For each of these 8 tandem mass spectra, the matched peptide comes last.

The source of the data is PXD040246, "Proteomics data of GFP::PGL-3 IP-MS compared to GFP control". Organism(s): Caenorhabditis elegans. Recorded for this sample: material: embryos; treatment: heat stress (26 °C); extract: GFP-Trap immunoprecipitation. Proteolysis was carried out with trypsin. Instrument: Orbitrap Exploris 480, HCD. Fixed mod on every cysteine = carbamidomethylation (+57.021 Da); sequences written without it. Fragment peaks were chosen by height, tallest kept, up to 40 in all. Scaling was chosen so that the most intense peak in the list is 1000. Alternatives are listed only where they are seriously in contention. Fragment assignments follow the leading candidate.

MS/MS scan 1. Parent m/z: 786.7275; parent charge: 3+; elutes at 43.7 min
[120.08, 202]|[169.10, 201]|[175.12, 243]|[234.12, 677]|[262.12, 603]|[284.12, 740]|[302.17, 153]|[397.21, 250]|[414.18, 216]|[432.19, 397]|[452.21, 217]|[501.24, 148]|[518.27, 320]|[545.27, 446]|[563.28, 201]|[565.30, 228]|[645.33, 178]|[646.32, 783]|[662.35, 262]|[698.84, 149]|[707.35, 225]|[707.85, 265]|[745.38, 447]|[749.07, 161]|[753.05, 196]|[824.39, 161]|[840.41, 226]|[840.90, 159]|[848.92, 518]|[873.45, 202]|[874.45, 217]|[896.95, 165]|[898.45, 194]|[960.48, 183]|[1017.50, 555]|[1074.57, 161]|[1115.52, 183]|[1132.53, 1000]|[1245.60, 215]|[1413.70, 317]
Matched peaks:
- 175.12: y1
- 518.27: y4
- 646.32: y5
- 745.38: y6
- 873.45: y7
- 960.48: y8
- 1017.50: y9
- 1132.53: y10
- 1245.60: y11
- 1413.70: y13
- 707.35: y13++
- 848.92: y16++
- 898.45: y17++
- 262.12: b2
- 563.28: b5
- 662.35: b6
- 501.24: y4-NH3
- 698.84: y13-NH3++
- 432.19: b4-H2O
- 545.27: b5-H2O
- 234.12: a2
- 169.10: PA internal
- 284.12: PAD internal
- 302.17: STI internal
- 397.21: DPAI internal
- 452.21: PADPA internal
- 565.30: PADPAI internal
- 120.08: imm F
- 707.85: y13++ iso1
- 874.45: y7 iso1
ID: NFSTIVPADPAIDGSQVQNTQR (very high)

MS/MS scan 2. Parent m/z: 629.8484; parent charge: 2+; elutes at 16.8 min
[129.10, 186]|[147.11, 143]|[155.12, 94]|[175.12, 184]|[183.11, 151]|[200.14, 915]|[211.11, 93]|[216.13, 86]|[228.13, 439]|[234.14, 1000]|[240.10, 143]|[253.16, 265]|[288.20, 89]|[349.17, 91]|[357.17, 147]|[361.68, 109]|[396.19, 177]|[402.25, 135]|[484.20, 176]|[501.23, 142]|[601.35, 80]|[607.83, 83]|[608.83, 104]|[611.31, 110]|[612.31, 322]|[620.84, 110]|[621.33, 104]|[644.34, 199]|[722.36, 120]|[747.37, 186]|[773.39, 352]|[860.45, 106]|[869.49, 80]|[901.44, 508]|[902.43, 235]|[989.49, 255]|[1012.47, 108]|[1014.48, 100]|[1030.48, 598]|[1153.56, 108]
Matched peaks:
- 175.12: y1
- 747.37: y9
- 860.45: y10
- 989.49: y11
- 869.49: b9
- 253.16: b2-NH3
- 620.84: precursor-H2O++
- 621.33: precursor-NH3++
ID: LRELGGSGVGTGR (high)

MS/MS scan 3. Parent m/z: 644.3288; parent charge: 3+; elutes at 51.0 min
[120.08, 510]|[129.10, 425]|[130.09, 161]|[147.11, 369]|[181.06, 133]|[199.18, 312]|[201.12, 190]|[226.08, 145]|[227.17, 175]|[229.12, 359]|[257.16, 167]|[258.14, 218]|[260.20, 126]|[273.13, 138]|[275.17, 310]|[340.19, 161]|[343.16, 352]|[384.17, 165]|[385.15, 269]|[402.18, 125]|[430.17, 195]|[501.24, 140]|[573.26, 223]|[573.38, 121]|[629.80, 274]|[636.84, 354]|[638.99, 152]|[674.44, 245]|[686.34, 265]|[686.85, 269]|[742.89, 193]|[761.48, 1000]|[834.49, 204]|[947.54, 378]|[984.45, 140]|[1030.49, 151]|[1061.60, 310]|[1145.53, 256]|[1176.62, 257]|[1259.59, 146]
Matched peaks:
- 147.11: y1
- 275.17: y2
- 1030.49: y9
- 573.26: y10++
- 629.80: y11++
- 686.34: y12++
- 742.89: y13++
- 129.10: y1-H2O
- 130.09: y1-NH3
- 257.16: y2-H2O
- 258.14: y2-NH3
- 226.08: b2-NH3
- 430.17: b4-NH3
- 343.16: LDGG internal
- 120.08: imm F
- 686.85: y12++ iso1
ID: QNGFIILDGGHELFDQK (high)

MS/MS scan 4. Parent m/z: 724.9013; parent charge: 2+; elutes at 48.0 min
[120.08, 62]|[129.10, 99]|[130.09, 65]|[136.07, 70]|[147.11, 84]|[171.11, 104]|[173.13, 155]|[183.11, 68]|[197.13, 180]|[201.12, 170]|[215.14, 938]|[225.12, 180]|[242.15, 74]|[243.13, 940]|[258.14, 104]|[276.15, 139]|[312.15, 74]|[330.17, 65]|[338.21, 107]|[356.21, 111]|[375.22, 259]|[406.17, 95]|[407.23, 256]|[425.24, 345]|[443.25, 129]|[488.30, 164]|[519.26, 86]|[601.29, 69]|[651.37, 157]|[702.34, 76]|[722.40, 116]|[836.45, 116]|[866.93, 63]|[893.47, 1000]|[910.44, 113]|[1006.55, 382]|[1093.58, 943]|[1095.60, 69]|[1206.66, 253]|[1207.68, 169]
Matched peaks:
- 147.11: y1
- 276.15: y2
- 375.22: y3
- 488.30: y4
- 651.37: y5
- 722.40: y6
- 836.45: y7
- 893.47: y8
- 1006.55: y9
- 1093.58: y10
- 1206.66: y11
- 243.13: b2
- 356.21: b3
- 443.25: b4
- 129.10: y1-H2O
- 130.09: y1-NH3
- 258.14: y2-H2O
- 225.12: b2-H2O
- 338.21: b3-H2O
- 425.24: b4-H2O
- 215.14: a2
- 171.11: LG internal
- 173.13: IS-CO internal
- 183.11: IS-H2O internal
- 201.12: IS internal
- 406.17: GNAY internal
- 136.07: imm Y
ID: ELISLGNAYIVEK (very high)

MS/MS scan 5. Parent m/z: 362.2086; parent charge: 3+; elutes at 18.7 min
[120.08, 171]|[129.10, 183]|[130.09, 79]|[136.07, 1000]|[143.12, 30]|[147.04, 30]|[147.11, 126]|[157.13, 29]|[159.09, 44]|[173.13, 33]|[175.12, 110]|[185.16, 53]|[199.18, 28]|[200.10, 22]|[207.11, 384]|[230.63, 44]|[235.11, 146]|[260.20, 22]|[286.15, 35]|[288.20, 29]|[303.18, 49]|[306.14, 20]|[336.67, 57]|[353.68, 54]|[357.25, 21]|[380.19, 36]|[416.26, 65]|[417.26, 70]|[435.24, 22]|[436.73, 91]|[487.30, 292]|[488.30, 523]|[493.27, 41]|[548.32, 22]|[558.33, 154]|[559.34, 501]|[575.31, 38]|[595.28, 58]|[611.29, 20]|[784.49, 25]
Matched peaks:
- 175.12: y1
- 230.63: y3++
- 336.67: y5++
- 380.19: y6++
- 436.73: y7++
- 493.27: y8++
- 185.16: a2
ID: VLLSPDERR (high)

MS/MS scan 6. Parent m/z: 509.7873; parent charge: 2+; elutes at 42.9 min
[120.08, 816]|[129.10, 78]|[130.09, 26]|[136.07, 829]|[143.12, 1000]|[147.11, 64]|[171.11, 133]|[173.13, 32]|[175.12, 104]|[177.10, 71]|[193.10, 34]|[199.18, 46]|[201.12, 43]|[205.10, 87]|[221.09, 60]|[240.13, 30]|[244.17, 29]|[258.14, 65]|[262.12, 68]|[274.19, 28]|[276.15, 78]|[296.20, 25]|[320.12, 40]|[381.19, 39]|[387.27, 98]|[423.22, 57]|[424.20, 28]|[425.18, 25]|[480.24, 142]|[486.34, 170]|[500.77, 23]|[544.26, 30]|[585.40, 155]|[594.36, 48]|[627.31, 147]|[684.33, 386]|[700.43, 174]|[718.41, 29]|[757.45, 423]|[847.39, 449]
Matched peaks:
- 175.12: y1
- 274.19: y2
- 387.27: y3
- 486.34: y4
- 585.40: y5
- 700.43: y6
- 757.45: y7
- 262.12: b3
- 320.12: FGD internal
- 120.08: imm F
ID: GGFGDVVLVR (very high)

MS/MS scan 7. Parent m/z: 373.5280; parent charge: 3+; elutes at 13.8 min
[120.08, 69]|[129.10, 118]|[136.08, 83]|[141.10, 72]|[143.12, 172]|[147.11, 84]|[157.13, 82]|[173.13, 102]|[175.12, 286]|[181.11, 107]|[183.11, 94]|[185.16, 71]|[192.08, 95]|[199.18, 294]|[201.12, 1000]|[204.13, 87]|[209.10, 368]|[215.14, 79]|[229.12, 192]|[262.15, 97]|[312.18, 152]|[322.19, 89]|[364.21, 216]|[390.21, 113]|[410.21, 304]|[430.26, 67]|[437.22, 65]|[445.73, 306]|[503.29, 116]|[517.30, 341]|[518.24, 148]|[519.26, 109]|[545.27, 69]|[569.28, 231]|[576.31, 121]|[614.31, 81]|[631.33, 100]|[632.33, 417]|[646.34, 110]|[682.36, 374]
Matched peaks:
- 175.12: y1
- 312.18: y2
- 569.28: y4
- 682.36: y5
- 410.21: y6++
- 445.73: y7++
- 229.12: b2
- 437.22: b4
- 201.12: a2
- 181.11: AH-CO internal
- 209.10: AH internal
- 322.19: LAH internal
ID: DLAHIQEHR (very high)

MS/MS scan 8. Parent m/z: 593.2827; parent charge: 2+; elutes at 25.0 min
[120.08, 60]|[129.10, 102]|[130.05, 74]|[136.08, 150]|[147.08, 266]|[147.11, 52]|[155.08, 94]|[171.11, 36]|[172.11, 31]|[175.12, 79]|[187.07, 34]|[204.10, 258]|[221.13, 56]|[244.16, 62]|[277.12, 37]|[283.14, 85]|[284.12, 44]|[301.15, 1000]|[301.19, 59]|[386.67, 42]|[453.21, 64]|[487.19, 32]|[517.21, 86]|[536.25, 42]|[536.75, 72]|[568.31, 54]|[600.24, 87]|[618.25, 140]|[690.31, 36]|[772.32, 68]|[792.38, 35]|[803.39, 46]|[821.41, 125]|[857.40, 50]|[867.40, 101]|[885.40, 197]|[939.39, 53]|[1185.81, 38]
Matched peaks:
- 147.08: y1
- 204.10: y2
- 301.15: y3
- 568.31: y6
- 618.25: b7
- 772.32: b9
- 885.40: b10
- 130.05: y1-NH3
- 187.07: y2-NH3
- 283.14: y3-H2O
- 284.12: y3-NH3
- 453.21: b6-H2O
- 600.24: b7-H2O
- 821.41: b10-CH4SO
- 867.40: b10-H2O
- 171.11: a2
- 155.08: PG internal
- 517.21: PSGGAM(+15.99) internal
ID: TPSGGAM(+15.99)PGLPGQ (high)